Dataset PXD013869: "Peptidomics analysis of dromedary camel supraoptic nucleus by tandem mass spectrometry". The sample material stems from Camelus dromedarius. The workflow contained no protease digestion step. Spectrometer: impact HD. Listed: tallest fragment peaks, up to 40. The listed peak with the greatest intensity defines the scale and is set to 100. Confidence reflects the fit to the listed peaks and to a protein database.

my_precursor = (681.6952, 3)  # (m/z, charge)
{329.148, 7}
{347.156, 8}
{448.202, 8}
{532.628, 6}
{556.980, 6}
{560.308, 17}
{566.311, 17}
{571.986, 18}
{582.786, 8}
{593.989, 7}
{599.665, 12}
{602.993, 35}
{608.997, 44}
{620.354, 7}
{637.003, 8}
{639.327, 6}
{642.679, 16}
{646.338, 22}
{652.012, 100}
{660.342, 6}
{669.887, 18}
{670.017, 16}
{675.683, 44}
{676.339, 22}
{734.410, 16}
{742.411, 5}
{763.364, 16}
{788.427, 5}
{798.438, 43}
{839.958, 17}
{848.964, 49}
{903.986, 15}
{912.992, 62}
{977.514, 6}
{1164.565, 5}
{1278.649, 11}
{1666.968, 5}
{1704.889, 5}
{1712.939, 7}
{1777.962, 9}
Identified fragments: y(3) +QEA 347.156; y(4) +T 448.202; b(7) 742.411; b(11)++ 620.354; b(12)++ +V 669.887; b(13)++ +E 734.410; b(15)++ +GA 798.438; b(16)++ +T 848.964; b(17)++ +Q 912.992; b(18)++ +E 977.514; y(3)-H2O 329.148; b(16)-H2O++ 839.958; b(17)-H2O++ 903.986
Suggested sequence: (ac)-ASKGLKDLKQQVEGATQEA 45% or ASKGLK(ac)DLKQQVEGATQEA 25% or ASK(ac)GLKDLKQQVEGATQEA 15% or ASKGLKDLK(ac)QQVEGATQEA 5%
Too few site-determining ions to place the modification firmly.
Protein: Adipogenesis regulatory factor (Cadr_000009002, A0A5N4DJ89)
Organism: Camelus dromedarius
Neutral mass: 2042.064 Da